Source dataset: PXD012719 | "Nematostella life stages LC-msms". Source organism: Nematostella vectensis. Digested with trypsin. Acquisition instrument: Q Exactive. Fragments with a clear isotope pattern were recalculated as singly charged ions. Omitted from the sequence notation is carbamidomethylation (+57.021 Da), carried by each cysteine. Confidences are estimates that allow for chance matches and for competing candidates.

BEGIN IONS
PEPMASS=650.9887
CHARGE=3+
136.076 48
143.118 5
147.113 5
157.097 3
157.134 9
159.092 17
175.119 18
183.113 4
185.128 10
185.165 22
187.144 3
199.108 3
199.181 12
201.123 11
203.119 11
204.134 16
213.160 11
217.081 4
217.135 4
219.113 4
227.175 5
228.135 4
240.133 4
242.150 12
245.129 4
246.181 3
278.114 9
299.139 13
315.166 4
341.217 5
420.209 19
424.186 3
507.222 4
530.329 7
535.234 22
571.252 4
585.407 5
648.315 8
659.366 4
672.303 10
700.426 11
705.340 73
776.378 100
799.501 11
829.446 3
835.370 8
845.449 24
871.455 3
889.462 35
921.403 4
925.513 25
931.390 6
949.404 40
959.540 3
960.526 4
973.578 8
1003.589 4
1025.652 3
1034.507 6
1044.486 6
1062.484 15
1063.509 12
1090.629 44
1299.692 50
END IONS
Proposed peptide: FPYYTYNILAGLDSEGK (99%)
Modifications: none
Molecular formula: C92H131N19O28
Precursor error: +1.6 ppm
Bond coverage: 13 of 16
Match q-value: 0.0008
Source protein: Proteasome subunit beta (NEMVEDRAFT_v1g191787, A7SNR2)
Protein positions: 118-134
Taxon: Nematostella vectensis
Peptide ends: one end was not made by the enzyme
Order not shown by the fragments: F1-P2, S14-E15
Labelled peaks: Imm-Y = 136.076, y1 = 147.113, internal LA-CO = 157.134, internal LA = 185.128, internal IL-CO = 199.181, y2 = 204.134, internal SE = 217.081, a2 = 217.135, internal IL = 227.175, internal NI = 228.135, internal LAG = 242.150, b2 = 245.129, internal YN = 278.114, y3-H2O = 315.166, internal NIL = 341.217, y4 = 420.209, internal PYY = 424.186, y5 = 535.234, b4 = 571.252, y6 = 648.315, b5 = 672.303, y7 = 705.340, y8 = 776.378, b6 = 835.370, y9-H2O = 871.455, y9 = 889.462, b7-H2O = 931.390, b7 = 949.404, b8-H2O = 1044.486, b8 = 1062.484